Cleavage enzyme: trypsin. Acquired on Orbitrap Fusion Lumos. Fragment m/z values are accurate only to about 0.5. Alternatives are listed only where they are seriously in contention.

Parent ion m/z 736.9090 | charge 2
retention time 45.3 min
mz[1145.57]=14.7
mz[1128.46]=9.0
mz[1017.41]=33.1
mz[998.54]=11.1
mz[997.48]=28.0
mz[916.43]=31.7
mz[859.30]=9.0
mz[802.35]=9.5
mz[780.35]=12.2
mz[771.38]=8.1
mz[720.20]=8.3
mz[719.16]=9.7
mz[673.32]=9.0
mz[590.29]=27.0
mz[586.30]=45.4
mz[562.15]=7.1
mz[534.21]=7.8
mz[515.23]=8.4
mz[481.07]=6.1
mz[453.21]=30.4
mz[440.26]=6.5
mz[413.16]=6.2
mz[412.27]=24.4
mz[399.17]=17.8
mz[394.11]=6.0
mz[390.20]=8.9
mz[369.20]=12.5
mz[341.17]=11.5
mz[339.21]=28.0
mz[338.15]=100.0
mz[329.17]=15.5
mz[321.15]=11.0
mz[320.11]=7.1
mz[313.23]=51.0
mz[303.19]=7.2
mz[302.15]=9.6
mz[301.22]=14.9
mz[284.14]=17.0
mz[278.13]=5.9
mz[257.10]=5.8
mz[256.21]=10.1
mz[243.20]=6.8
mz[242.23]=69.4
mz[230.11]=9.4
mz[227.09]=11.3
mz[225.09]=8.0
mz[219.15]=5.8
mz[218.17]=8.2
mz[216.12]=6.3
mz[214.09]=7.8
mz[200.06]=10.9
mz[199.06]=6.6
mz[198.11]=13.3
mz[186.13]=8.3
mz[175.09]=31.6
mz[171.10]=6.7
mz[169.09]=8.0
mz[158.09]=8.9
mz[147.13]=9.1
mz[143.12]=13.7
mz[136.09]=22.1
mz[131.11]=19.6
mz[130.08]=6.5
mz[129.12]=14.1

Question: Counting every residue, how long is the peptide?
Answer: It contains 14 residues.

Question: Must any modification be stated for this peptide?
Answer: No, nothing to report.

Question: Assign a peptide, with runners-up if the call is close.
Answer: IQAYPEGKPSAIAK
Confidence: very high, 99%
Could also be: none found

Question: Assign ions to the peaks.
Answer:
* 242.23 = b2
* 313.23 = b3
* 586.30 = y6
* 997.48 = y10
* 136.09 = imm(Y)
* 129.12 = y1-H2O
* 998.54 = y10 M+1
* 200.06 = y2-H2O
* 147.13 = y1
* 218.17 = y2
* 771.38 = y8
* 225.09 = b2-NH3
* 214.09 = a2

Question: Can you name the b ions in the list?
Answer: b2 and b3.

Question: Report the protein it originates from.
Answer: Protein YiiM (yiiM, P32157), residues 12 to 25.

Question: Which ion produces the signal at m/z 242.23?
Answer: Assignment for m/z 242.23: b2, i.e. the first 2 residues (IQ), charge 1+.